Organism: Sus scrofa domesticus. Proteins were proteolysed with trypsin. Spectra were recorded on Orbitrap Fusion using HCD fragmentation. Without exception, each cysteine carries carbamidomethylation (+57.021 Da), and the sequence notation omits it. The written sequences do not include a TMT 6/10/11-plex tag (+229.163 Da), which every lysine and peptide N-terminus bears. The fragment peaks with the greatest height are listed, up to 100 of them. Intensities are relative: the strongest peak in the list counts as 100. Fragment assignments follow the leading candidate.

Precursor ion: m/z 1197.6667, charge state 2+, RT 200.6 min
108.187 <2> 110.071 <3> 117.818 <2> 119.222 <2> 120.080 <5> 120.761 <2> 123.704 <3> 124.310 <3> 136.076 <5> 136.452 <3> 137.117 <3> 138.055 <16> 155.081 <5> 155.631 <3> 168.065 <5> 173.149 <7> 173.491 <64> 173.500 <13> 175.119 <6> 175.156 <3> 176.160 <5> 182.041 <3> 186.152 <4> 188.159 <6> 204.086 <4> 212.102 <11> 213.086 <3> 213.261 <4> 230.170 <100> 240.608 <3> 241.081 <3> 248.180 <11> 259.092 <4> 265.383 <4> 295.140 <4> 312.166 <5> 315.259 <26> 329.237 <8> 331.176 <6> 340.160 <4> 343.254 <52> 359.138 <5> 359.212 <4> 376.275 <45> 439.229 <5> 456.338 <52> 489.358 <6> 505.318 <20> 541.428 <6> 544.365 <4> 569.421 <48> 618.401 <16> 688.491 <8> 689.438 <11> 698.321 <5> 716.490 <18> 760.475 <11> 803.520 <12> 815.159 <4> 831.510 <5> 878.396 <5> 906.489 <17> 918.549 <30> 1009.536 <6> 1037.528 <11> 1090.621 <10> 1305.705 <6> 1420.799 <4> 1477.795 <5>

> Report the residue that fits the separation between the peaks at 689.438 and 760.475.
Observed 71.037, residue mass 71.037, matched to alanine (A).

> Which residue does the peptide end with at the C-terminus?
It is lysine (K).

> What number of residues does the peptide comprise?
Its length is 19 residues.

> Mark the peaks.
120.080 → F immonium
230.170 → tag ion
315.259 → a1
343.254 → b1
376.275 → y1
456.338 → b2
505.318 → y2
541.428 → a3
569.421 → b3
618.401 → y3
688.491 → a4
689.438 → y4
716.490 → b4
760.475 → y5
803.520 → b5
831.510 → y6
918.549 → b6
1090.621 → y9

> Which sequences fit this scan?
LLLFSDGNSQGTTAAAIEK, 99%

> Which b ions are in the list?
b1, b2, b3, b4, b5 and b6.